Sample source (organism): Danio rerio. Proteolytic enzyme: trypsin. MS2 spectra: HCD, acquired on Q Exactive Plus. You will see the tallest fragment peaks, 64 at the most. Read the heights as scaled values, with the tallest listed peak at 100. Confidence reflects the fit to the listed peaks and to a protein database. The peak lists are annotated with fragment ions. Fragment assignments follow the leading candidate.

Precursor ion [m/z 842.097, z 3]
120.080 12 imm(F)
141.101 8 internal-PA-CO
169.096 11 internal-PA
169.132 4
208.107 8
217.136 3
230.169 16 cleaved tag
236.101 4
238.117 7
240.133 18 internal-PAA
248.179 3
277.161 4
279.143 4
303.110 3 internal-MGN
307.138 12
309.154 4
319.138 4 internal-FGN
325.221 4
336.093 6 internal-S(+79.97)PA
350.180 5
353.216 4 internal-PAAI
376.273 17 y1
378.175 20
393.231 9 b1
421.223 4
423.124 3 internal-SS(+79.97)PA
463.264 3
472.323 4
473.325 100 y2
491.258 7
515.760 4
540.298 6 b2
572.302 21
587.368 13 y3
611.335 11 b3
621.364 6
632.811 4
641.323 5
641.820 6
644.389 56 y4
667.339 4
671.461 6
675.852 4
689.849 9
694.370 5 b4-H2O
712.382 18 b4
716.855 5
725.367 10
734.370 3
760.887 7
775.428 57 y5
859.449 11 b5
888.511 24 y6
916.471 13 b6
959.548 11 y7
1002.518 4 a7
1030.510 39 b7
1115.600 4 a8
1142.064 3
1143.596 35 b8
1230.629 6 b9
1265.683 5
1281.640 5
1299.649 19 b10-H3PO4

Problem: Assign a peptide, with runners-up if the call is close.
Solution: (+229.16)-YFATFGNLSS(+79.97)PAAIMGNPK(+229.16) (confidence 98%)

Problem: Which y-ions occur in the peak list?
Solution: y1, y2, y3, y4, y5, y6 and y7.

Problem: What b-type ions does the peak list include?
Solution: b1, b2, b3, b4, b5, b6, b7, b8 and b9.